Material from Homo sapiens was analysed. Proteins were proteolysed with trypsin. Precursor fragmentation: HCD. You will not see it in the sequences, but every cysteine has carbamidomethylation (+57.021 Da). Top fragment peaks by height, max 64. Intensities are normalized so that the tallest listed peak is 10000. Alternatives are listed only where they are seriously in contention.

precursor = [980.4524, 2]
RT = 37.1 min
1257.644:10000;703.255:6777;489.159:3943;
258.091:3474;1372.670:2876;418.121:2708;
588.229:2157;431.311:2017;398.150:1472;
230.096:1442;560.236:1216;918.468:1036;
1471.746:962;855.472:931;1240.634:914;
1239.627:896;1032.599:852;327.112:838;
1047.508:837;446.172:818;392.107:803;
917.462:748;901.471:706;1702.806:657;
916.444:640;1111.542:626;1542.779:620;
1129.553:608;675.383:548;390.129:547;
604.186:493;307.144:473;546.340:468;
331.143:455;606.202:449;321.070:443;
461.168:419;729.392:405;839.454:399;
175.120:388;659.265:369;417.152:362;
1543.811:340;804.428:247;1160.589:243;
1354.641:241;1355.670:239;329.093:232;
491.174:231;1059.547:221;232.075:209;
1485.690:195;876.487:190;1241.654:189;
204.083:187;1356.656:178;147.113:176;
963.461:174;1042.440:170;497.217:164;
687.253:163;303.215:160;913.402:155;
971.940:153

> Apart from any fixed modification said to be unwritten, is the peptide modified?
No, there is none to report.

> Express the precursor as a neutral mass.
1958.890 Da = 2 × (m/z − 1.00728).

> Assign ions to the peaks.
1257.644 y10
703.255 b6
489.159 b4
258.091 b2
1372.670 y11
418.121 b3
588.229 b5
431.311 y3
230.096 a2
560.236 a5
918.468 y7
1471.746 y12
1240.634 y10-NH3
1239.627 y10-H2O
1047.508 y8
446.172 internal-CAVD
392.107 internal-CCA
1702.806 y14
1542.779 y13
675.383 y5
390.129 a3
546.340 y4
331.143 internal-CAV
321.070 internal-CC
461.168 a4
804.428 y6
1160.589 y9
491.174 internal-CCAV
232.075 internal-CA
147.113 y1
1042.440 b9
913.402 b8
971.940 prec-NH3 2+

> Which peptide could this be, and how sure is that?
- PCCAVDPIENEEDRKK [very strong]

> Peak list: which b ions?
b2, b3, b4, b5, b6, b8 and b9.

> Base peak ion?
mz=1257.644; ion=y10; description=the last 10 residues (PIENEEDRKK), charge 1+

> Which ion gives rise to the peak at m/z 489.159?
Assignment for m/z 489.159: b4, i.e. the first 4 residues (PCCA), charge 1+.